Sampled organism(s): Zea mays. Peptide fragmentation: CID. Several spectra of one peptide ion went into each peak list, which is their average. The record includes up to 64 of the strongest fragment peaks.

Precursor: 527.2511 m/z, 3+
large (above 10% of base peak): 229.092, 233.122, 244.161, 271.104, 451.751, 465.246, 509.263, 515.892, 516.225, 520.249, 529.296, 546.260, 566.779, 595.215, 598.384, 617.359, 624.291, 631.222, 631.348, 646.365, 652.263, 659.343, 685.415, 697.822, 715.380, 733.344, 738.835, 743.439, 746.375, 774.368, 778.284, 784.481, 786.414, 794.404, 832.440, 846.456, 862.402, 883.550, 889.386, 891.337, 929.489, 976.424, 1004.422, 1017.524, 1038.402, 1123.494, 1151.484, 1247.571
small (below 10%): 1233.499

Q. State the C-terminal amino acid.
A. K = lysine.

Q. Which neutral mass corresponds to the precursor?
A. By the relation M = (m/z − 1.00728) × 3, M is 1578.731 Da.

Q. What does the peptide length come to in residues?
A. It contains 13 residues.

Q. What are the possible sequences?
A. NAFDDDERPYLPK
Reliability: very strong
Other contenders: none

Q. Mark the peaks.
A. {"244.161": "y2", "451.751": "y7^2", "509.263": "y8^2", "546.260": "internal-ERPY", "566.779": "y9^2", "617.359": "y5", "624.291": "y10^2", "697.822": "y11^2", "733.344": "y12^2", "1017.524": "y8", "1247.571": "y10"}

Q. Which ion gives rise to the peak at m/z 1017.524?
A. m/z 1017.524 corresponds to y8, i.e. the last 8 residues (DERPYLPK), charge 1+.

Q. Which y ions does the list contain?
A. y2, y5, y7, y8, y9, y10, y11 and y12.